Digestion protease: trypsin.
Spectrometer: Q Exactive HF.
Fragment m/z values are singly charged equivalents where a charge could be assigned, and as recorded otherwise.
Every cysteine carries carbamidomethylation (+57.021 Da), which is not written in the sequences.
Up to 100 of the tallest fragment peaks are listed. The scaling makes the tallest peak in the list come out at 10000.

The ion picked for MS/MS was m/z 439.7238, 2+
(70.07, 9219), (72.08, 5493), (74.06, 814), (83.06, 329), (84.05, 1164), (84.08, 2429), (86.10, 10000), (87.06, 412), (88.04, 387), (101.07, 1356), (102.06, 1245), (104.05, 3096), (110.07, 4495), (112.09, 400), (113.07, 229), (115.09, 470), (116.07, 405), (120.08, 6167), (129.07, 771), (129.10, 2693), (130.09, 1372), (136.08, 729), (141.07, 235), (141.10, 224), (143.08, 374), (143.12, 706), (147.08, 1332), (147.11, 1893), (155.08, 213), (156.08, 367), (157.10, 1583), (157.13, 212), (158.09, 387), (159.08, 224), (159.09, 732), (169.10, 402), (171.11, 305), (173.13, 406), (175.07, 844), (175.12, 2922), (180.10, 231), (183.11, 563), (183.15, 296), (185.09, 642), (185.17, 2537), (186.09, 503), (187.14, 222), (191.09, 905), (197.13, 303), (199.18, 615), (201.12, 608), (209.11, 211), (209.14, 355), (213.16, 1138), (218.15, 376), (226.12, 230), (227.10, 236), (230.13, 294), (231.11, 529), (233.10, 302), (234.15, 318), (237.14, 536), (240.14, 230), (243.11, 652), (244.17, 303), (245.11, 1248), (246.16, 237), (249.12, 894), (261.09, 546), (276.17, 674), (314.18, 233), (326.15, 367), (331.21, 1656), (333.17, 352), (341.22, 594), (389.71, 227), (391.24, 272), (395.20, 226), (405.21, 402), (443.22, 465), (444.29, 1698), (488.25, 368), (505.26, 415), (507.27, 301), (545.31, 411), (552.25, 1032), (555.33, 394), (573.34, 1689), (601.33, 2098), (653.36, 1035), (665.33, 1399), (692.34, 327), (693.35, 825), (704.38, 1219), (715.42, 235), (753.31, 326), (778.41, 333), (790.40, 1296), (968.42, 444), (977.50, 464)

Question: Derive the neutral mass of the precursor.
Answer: Neutral mass = 2 × (m/z − 1.00728) = 877.433 Da.

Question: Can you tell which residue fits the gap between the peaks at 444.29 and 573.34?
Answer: The step is 129.05; glutamate (E) has residue mass 129.04 and matches it.

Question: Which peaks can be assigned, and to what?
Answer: y1 at 175.12, y3 at 331.21, y4 at 444.29, y5 at 573.34, y6 at 704.38, b2 at 175.07, y1-NH3 at 158.09, y3-NH3 at 314.18, y5-H2O at 555.33, a2 at 147.08, immonium V at 72.08, immonium E-H2O at 84.05, immonium L/I at 86.10, immonium E at 102.06, immonium M at 104.05, immonium R-NH3 at 112.09

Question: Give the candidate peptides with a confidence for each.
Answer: SSMEIGVR (near certain)

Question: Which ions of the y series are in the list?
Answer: y1, y3, y4, y5 and y6.

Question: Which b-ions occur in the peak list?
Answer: b2.

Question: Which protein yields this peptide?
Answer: Acyl-CoA thioester hydrolase (SRIMR7_24980, A0ABY3Z7C2), residues 97 to 104.

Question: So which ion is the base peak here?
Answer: m/z 86.10 is immonium L/I: the immonium ion of leucine or isoleucine.